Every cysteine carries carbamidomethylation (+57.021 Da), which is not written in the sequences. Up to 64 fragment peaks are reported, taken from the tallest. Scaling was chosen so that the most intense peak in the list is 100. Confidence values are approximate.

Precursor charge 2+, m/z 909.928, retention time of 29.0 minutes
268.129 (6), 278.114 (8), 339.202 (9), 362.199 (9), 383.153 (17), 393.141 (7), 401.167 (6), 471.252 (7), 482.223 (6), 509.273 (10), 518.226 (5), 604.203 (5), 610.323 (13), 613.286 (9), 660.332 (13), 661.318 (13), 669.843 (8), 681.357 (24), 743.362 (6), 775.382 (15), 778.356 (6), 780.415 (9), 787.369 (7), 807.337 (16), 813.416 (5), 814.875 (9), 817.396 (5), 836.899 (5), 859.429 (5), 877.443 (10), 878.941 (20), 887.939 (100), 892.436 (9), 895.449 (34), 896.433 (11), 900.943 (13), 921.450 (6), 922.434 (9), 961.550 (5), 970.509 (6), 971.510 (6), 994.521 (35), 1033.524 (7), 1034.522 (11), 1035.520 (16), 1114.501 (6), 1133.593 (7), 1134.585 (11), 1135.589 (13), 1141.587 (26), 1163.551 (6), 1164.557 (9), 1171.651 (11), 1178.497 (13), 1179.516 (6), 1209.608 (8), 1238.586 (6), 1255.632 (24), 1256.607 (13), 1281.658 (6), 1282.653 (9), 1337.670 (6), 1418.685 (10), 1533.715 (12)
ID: EGVDYNFVDVATFQSK
Probability: 99%
Lower-ranked matches: none in contention
Modifications: none; Share of listed intensity explained: 37%; Bond coverage: 11 of 15; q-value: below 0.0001; Source protein: Guanylate kinase (gmk, Q1D3A6); Location: 54-69; Species: Myxococcus xanthus; Measured neutral mass: 1817.841 Da; Stretches of unproven order: E1-V3, Q14-K16
Fragment ions: y9 = 994.521, y8 = 895.449, y10 = 1141.587, y11 = 1255.632, y6 = 681.357, b4-H2O = 383.153, b7-H2O = 807.337, y5 = 610.323, y13 = 1533.715, y4 = 509.273, y8-H2O = 877.443, y12 = 1418.685, y7 = 780.415, y3 = 362.199, internal-DYN = 393.141, y11-NH3 = 1238.586, b3-H2O = 268.129, b4 = 401.167, y15-NH3^2 = 836.899

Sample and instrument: Species: Myxococcus xanthus. Experimental condition: material: cells; treatment: biotin 100 µM and cephalexin 35 µg/ml; time: 4 h; medium: 1% CTT liquid medium; extract: streptavidin enrichment of biotinylated proteins, on-bead tryptic digest. Proteolysis: trypsin. Instrument = Orbitrap Exploris 480; fragmentation = HCD.